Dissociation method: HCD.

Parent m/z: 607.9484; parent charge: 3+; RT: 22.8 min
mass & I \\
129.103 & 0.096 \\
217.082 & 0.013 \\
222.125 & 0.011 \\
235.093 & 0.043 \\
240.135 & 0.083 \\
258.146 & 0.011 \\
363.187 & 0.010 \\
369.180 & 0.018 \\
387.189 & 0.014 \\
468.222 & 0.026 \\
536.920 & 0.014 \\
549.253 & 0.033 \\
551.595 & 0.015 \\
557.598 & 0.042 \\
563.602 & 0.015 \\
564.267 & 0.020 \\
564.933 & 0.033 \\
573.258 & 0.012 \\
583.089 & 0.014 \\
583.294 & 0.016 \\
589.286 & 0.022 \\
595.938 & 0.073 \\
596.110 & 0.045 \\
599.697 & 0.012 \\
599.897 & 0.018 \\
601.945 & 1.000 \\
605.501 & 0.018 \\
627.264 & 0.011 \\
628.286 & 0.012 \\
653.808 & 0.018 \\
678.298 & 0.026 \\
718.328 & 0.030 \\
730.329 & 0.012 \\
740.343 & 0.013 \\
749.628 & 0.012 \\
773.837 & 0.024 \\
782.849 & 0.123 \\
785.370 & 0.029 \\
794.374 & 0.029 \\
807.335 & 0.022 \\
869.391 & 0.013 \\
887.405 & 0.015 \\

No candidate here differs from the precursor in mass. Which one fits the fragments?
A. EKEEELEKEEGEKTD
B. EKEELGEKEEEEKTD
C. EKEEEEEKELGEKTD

Answer: A

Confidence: very strong
Matched peaks: 217.082: y2-H2O+ | 235.093: y2+ | 240.135: b2-H2O+ | 258.146: b2+ | 363.187: y3+ | 369.180: b3-H2O+ | 387.189: b3+ | 468.222: y8++ | 549.253: y5+ | 564.267: b9-NH3++ | 564.933: y14+++ | 589.286: y10++ | 601.945: precursor-H2O+++ | 627.264: b5-H2O+ | 628.286: b10-H2O++ | 653.808: y11++ | 678.298: y6+ | 718.328: y12++ | 730.329: b12++ | 740.343: b6-H2O+ | 773.837: y13-H2O++ | 782.849: y13++ | 785.370: b13-H2O++ | 794.374: b13++ | 807.335: y7+ | 869.391: b7-H2O+ | 887.405: b7+